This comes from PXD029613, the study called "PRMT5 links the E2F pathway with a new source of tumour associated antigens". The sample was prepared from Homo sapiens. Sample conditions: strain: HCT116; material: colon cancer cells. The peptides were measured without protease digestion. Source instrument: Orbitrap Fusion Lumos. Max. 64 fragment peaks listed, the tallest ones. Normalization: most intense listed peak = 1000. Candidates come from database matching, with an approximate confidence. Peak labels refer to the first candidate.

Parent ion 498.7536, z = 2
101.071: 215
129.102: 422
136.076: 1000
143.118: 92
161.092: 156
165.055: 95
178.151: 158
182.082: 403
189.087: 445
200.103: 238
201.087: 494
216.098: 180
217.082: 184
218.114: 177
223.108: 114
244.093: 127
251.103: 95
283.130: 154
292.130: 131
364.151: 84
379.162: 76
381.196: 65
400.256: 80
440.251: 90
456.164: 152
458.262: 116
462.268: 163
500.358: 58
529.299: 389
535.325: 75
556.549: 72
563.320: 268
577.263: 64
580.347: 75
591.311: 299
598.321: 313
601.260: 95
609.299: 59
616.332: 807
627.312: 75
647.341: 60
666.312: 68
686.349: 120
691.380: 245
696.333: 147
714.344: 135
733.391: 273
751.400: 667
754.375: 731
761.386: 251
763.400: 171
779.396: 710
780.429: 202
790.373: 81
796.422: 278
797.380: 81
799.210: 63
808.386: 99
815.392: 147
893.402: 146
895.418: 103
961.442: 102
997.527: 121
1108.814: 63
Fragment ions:
218.114: y2 +QA
780.429: y7
217.082: b2 +SE
458.262: b4 +KL
529.299: b5 +A
616.332: b6 +S
779.396: b7 +Y
200.103: y2-H2O
201.087: y2-NH3
364.151: y3-NH3
763.400: y7-NH3
440.251: b4-H2O
598.321: b6-H2O
761.386: b7-H2O
381.196: b7-H2O++
189.087: a2
751.400: a7
223.108: int. SY-CO
251.103: int. SY
292.130: int. YQ
379.162: int. SYQ
400.256: int. KLAS
101.071: immonium Q
136.076: immonium Y
Proposed peptide: SEKLASYQA
Certainty: 99%
Also possible: none found
PTMs: none | Calculated mass: 995.4924 Da | Share of listed intensity explained: 53% | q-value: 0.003 | Protein match: Myc proto-oncogene protein (MYC, P01106) | Taxon: Homo sapiens | Measured neutral mass: 995.493 Da | Order not shown by the fragments: S1-E2, K3-L4, Q8-A9